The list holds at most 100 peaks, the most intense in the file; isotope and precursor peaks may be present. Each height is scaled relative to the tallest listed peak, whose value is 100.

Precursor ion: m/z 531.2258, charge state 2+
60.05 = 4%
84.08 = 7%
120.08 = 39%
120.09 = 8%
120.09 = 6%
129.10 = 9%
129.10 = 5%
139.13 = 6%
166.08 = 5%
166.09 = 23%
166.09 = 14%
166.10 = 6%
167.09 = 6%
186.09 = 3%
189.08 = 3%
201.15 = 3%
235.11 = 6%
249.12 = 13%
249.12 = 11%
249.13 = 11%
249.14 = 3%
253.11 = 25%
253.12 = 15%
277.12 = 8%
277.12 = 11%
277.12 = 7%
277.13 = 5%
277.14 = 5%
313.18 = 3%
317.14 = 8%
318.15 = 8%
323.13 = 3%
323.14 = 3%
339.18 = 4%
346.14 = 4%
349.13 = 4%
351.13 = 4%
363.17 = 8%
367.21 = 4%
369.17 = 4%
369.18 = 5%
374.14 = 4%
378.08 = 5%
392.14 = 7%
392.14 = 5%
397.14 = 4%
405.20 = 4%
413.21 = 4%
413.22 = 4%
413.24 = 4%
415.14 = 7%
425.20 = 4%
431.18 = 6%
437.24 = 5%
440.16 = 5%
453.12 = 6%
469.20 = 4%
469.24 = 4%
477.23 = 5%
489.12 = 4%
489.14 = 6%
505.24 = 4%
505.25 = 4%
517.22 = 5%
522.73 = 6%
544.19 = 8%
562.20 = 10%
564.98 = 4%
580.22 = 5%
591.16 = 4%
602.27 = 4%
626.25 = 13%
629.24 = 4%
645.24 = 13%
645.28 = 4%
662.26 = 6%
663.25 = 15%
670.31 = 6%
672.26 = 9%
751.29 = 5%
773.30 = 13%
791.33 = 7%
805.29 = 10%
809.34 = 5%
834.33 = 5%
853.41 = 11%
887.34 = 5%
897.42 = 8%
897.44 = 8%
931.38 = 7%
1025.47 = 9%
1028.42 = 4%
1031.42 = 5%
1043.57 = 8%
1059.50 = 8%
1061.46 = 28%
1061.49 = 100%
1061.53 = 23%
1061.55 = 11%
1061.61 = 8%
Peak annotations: 166.09 y1, 253.12 y2, 670.31 y6, 277.12 b2, 392.14 b3, 580.22 b5, 809.34 b7, 235.11 y2-H2O, 363.17 y3-H2O, 374.14 b3-H2O, 663.25 b6-H2O, 791.33 b7-H2O, 249.12 a2, 120.08 Imm-F
Match: FEDSTTQSF, probability 98%
Formula: C46H64N10O19
Theoretical neutral mass: 1060.4349 Da
Error: +2.0 ppm
Backbone bonds with an ion: 5 of 8
Species: Homo sapiens

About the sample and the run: The origin of the sample is Homo sapiens. Recorded for this sample: strain: LCL 721.220; material: B-lymphoblast cell line; genotype: HLA-B*44:02 with tapasin; extract: MHC class I immunoaffinity purified peptides, acid eluted; fraction: 1. These peptides were analyzed without prior protease digestion. The peptides were measured on TripleTOF 5600.